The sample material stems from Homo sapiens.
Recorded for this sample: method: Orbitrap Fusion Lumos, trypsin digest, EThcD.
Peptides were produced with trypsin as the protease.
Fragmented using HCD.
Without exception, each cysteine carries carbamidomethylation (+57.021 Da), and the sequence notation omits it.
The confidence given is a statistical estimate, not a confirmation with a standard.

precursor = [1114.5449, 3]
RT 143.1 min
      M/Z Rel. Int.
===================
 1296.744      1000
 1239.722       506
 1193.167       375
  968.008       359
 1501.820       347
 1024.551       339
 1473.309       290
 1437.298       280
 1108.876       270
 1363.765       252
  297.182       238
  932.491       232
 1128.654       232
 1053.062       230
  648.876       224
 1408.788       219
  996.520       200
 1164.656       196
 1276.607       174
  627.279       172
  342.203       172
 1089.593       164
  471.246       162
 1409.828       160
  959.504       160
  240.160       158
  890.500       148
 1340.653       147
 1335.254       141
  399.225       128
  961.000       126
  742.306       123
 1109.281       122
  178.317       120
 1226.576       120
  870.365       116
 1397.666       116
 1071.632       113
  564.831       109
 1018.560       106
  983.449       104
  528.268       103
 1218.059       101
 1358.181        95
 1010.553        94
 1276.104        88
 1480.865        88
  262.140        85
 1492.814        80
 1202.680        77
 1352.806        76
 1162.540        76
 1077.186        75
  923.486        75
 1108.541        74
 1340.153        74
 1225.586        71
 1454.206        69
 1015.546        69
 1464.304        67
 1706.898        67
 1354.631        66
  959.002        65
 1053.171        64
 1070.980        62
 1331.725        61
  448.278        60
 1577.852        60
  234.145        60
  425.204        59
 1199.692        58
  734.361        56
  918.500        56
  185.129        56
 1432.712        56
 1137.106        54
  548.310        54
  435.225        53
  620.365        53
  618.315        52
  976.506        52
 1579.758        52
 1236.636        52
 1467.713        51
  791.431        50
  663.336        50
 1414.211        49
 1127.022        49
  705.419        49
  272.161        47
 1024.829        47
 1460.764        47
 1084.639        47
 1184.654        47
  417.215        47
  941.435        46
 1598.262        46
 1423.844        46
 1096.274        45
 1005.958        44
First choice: LASYLDKVQALEEANNDLENKIQDW(+15.99)YDK [fairly high]
PTMs: oxidation on W25
Molecular formula: C147H225N37O52
Monoisotopic mass: 3340.6099 Da
Explained intensity: 28%
Taxon: Homo sapiens
Fragment matches: y2 262.140 | y3 425.204 | y4 627.279 | y5 742.306 | y6 870.365 | y7 983.449 | y9 1225.586 | y10 1354.631 | y11 1467.713 | y11(2+) 734.361 | y15(2+) 941.435 | y16(2+) 1005.958 | y18(2+) 1127.022 | y19(2+) 1162.540 | y20(2+) 1226.576 | y21(2+) 1276.104 | y22(2+) 1340.153 | y23(2+) 1397.666 | y24(2+) 1454.206 | y26(3+) 1053.171 | b2 185.129 | b3 272.161 | b4 435.225 | b5 548.310 | b6 663.336 | b7 791.431 | b8 890.500 | b9 1018.560 | b10 1089.593 | b11 1202.680 | b12 1331.725 | b13 1460.764 | b22(2+) 1236.636 | b24(2+) 1358.181 | b27(2+) 1598.262 | y20-NH3(2+) 1218.059 | b4-H2O 417.215 | p-H2O(3+) 1108.541 | p-NH3(3+) 1108.876 | y21(2+) 13C 1276.607 | y22(2+) 13C 1340.653